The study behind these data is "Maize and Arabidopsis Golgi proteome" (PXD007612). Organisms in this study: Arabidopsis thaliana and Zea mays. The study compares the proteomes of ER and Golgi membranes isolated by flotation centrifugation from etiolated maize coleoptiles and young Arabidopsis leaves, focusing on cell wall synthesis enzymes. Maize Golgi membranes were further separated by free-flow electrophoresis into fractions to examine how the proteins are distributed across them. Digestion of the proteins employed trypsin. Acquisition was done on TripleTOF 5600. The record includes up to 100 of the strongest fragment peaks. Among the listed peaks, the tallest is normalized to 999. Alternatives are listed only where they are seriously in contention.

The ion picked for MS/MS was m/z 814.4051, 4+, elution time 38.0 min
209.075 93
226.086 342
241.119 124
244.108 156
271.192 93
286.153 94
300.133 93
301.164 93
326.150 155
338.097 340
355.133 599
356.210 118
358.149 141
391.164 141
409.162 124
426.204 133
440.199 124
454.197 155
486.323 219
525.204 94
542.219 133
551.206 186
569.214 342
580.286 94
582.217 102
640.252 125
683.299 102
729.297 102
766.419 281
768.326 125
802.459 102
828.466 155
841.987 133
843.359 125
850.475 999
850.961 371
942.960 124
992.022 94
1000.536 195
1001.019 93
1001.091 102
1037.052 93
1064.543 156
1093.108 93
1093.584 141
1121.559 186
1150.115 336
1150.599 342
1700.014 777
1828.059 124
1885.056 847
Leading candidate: ENEVDAAGGLGGGGADGQPAEFTTKPWRPLTR 0.90
Modifications: none
Monoisotopic mass: 3253.5752 Da
Mass error: +4.9 ppm
Bonds covered: 13 of 31
Neutral mass: 3253.591 Da
Order taken from the database: E1-A7, G14-A15, P19-A20, E21-P26, W27-R28, P29-R32
Fragment assignments: b2-H2O 226.086, b3-H2O 355.133, QPAE internal 426.204, b4-H2O 454.197, y4 486.323, b5-H2O 569.214, b6-H2O 640.252, b7 729.297, y12 2+ 766.419, b8-H2O 768.326, y6 828.466, y14-NH3 2+ 841.987, b9 843.359, y14 2+ 850.475, y17-NH3 2+ 992.022, y17 2+ 1000.536, y19 2+ 1064.543, y20 2+ 1093.108, y21 2+ 1121.559, y22 2+ 1150.115, y22 2+ isotope 1150.599, y15 1828.059, y16 1885.056